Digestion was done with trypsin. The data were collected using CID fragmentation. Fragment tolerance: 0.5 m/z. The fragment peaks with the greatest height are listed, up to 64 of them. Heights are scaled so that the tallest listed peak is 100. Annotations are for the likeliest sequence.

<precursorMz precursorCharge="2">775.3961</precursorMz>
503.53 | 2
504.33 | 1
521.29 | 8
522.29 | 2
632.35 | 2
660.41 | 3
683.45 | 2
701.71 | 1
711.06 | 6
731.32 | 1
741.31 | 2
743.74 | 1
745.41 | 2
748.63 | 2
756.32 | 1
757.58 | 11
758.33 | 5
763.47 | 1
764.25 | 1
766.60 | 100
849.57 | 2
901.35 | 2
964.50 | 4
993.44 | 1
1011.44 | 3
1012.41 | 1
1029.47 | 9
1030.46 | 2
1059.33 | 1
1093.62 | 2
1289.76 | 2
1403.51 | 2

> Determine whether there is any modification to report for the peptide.
Nope.

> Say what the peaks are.
521.29	y4
849.57	y7
964.50	y8
660.41	y12++
711.06	y13++
901.35	b9
1029.47	b10
1011.44	b10-H2O
766.60	p-H2O++
522.29	y4 M+1
1030.46	b10 M+1

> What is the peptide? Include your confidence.
1. ETGGLKDTVQPYNK, probability 0.99

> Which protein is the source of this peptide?
Glycogen synthase (glgA, A0A1M5X2V7, Butyrivibrio fibrisolvens), residues 402 to 415.

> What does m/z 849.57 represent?
m/z 849.57 is labelled y7, which refers to the last 7 residues (TVQPYNK), charge 1+.